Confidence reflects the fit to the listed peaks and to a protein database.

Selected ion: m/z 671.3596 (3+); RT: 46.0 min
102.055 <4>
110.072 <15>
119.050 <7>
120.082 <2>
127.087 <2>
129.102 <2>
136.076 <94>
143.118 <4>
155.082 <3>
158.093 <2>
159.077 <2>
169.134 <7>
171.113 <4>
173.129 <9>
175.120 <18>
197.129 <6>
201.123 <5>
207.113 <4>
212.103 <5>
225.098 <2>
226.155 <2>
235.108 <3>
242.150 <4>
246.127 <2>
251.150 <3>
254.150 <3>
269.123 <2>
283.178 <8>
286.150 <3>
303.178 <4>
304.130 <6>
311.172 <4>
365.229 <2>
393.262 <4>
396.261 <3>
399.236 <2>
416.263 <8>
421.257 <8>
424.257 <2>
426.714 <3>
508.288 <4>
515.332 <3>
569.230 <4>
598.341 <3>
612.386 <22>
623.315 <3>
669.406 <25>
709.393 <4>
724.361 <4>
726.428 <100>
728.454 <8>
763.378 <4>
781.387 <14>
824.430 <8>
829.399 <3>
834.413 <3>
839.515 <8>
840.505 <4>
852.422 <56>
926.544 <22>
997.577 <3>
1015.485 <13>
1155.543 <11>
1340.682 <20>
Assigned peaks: 726.428 is y7, 136.076 is imm(Y), 852.422 is b9, 669.406 is y6, 926.544 is y9, 612.386 is y5, 175.120 is y1, 110.072 is imm(H), 781.387 is b8, 1015.485 is b10, 1155.543 is b12-18, 173.129 is internal-SL-28, 416.263 is y3, 839.515 is y8, 421.257 is b4, 824.430 is a9, 169.134 is internal-PV-28, 197.129 is internal-PV, 212.103 is internal-GGP, 201.123 is internal-SL, 393.262 is a4, 311.172 is internal-GGPV, 763.378 is b8-18, 724.361 is b7, 171.113 is b2, 242.150 is internal-LQ, 508.288 is b5, 143.118 is a2, 207.113 is internal-AY-28, 303.178 is y2, 286.150 is y2-17, 623.315 is b6, 515.332 is y4, 834.413 is b9-18, 426.714 is b9^2, 997.577 is y10, 235.108 is internal-AY, 254.150 is internal-GPV, 251.150 is internal-LH, 155.082 is internal-GP, 399.236 is y3-17, 127.087 is internal-GP-28, 225.098 is internal-HS, 159.077 is internal-TG, 158.093 is y1-17
Possible peptides:
- AVLHSDTGAYASLGGPVLQR | almost certain, 99%
Modifications: none; Mass error: +4.1 ppm; Precursor neutral mass: 2011.057 Da; Order not fixed by the main ion series: A1-V2, L3-H4

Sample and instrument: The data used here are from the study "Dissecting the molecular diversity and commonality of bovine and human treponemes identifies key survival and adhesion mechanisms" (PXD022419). Recorded for this sample: material: cell pellet. Proteolysis: trypsin. Acquisition was done on Q Exactive.